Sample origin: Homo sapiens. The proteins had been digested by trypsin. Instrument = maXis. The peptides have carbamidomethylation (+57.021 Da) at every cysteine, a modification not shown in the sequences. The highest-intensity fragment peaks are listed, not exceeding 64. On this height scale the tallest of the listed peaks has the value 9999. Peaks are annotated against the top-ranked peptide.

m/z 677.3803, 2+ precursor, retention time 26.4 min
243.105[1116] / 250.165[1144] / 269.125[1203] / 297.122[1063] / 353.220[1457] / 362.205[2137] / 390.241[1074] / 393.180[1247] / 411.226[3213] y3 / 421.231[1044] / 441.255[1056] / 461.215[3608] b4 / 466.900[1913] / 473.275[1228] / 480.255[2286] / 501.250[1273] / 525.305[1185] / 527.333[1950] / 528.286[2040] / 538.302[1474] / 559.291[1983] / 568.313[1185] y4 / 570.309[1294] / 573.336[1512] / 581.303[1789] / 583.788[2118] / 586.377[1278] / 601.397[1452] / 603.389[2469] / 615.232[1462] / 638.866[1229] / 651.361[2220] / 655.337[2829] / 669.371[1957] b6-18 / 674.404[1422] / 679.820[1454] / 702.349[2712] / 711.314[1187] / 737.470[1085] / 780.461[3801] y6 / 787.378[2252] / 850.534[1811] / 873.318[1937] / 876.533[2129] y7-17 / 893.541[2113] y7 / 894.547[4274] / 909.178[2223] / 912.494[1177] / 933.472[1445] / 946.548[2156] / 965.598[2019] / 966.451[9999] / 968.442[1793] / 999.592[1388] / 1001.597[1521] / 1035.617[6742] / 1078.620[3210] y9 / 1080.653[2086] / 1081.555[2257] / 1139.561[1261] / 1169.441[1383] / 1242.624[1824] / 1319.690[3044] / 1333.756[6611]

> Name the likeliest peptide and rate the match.
FQNALLVR[+0.9840]YTK
Certainty: fairly confident
Not ruled out: none

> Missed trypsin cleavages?
Zero missed sites.